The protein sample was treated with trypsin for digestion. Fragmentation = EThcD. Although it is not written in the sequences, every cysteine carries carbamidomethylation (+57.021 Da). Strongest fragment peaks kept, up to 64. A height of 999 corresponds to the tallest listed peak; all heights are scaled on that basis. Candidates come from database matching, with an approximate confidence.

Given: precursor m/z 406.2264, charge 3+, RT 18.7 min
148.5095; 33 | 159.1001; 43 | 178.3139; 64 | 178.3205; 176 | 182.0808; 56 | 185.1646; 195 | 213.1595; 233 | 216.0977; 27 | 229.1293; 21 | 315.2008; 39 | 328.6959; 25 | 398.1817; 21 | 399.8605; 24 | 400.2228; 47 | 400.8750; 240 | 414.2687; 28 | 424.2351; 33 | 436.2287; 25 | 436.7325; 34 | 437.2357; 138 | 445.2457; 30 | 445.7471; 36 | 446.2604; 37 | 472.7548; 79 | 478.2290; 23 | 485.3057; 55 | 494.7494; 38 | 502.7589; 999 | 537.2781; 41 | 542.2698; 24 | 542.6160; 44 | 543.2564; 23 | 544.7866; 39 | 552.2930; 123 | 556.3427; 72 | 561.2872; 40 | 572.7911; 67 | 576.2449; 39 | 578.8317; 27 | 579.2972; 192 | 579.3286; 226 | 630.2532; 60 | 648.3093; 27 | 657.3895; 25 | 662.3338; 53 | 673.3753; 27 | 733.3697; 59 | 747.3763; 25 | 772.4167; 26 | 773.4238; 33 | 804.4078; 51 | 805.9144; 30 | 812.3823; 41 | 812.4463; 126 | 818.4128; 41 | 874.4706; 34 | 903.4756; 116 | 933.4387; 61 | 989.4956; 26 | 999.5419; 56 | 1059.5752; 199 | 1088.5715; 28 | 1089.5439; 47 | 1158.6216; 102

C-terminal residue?
Arginine, R.

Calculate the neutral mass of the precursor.
1215.657 Da, i.e. (m/z − 1.00728) × 3.

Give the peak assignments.
445.25 y8++, 502.76 y9++, 552.29 y10++, 159.10 z1, 315.20 z2, 414.27 z3, 485.31 z4, 556.34 z5, 657.39 z6, 772.42 z7, 437.24 z8++, 494.75 z9++, 213.16 b2, 446.26 c4, 561.29 c5, 662.33 c6, 733.37 c7, 804.41 c8, 903.48 c9, 1059.58 c10, 328.70 y6-NH3++, 436.73 y8-NH3++, 773.42 z7+H, 874.47 z8+H, 989.50 z9+H, 1088.57 z10+H, 185.16 a2, 400.22 prec-H2O+++

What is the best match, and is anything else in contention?
LVDTDTAAVRR (0.99)

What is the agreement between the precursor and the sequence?
The calculated value is m/z 406.2263, and the resulting error is +0.2 ppm.

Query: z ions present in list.
z1, z2, z3, z4, z5, z6, z7, z8 and z9.

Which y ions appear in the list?
y8, y9 and y10.